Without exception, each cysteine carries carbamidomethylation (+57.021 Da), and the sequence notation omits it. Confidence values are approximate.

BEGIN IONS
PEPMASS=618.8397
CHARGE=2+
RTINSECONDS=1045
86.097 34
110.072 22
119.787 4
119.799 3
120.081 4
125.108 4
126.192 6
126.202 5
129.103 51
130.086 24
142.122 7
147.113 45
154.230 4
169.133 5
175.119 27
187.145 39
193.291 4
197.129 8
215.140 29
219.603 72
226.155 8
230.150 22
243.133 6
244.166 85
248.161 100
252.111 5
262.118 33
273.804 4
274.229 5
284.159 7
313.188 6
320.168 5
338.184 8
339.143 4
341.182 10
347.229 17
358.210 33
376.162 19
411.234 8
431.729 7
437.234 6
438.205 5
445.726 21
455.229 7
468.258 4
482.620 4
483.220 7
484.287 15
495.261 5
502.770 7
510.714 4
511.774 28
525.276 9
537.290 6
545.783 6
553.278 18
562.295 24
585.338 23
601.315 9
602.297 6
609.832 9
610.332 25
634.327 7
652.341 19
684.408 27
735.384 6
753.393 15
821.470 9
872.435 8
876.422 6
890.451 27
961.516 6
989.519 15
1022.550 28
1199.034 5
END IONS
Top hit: LTSNHVTHVTK [very strong, 99%]
Error: +2.1 ppm | Matched intensity: 64% | Backbone bonds with an ion: 10 of 10 | From protein: Adipocyte plasma membrane-associated protein Hemomucin (Hmu, Q9VB46) | Residues: 92-102 | Species: Drosophila melanogaster | Stretches of unproven order: none
Peak annotations:
- imm L/I, 86.10
- imm H, 110.07
- y_1-H2O, 129.10
- y_1-NH3, 130.09
- y_1, 147.11
- a_2, 187.15
- b_2-H2O, 197.13
- b_2, 215.14
- y_2-H2O, 230.15
- y_2, 248.16
- int(NH), 252.11
- b_3-H2O, 284.16
- int(HVT), 338.18
- int(SNH), 339.14
- y_3, 347.23
- y_7²⁺, 411.23
- b_8²⁺, 445.73
- y_8²⁺, 468.26
- y_4, 484.29
- b_9²⁺, 495.26
- y_9-H2O²⁺, 502.77
- y_9²⁺, 511.77
- a_5, 525.28
- b_10²⁺, 545.78
- b_5, 553.28
- y_10²⁺, 562.30
- y_5, 585.34
- prec-H2O²⁺, 609.83
- prec-NH3²⁺, 610.33
- b_6-H2O, 634.33
- b_6, 652.34
- y_6, 684.41
- b_7-H2O, 735.38
- b_7, 753.39
- y_7, 821.47
- b_8-H2O, 872.44
- b_8, 890.45
- b_9, 989.52
- y_9, 1022.55

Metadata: Taxon: Drosophila melanogaster. The study examines how the CELF family RNA-binding protein Bruno 1 (Bru1) controls myofibril assembly, growth and maturation and a developmental splicing transition in Drosophila indirect flight muscle. Whole-proteome label-free mass spectrometry compared control (w1118) and bru1 mutant (bru1M2) flight muscle at 72 h after puparium formation and in 1-day adults, with 4 biological replicates per genotype, alongside mRNA-Seq. For digestion, trypsin was used. Run on Q Exactive HF, fragmented with HCD.